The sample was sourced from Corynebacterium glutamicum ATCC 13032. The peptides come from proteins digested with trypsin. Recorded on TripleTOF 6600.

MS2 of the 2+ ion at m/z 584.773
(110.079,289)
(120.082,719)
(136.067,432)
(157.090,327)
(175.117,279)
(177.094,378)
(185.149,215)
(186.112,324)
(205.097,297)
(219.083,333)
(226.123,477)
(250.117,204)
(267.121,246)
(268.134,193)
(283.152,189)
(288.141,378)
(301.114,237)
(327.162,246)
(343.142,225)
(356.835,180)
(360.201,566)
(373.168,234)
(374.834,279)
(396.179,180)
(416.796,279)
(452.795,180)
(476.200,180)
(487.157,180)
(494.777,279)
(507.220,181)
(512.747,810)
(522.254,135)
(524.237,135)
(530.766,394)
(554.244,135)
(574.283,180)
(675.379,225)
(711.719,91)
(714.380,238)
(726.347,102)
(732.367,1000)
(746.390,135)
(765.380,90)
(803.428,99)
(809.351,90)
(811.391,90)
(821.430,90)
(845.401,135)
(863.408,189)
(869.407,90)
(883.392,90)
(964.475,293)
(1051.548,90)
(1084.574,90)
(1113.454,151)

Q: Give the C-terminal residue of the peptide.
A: That is arginine (R).

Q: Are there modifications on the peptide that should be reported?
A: Modifications to report: none.

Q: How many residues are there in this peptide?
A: Length: 11 residues.

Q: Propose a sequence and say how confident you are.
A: GFTMGTVDNAR
Confidence: 0.99

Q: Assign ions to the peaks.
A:
120.082  imm. F
175.117  y1
205.097  b2
301.114  int DNA
360.201  y3
476.200  b5-H2O
574.283  y5
732.367  y7
809.351  b8
845.401  y8-H2O
863.408  y8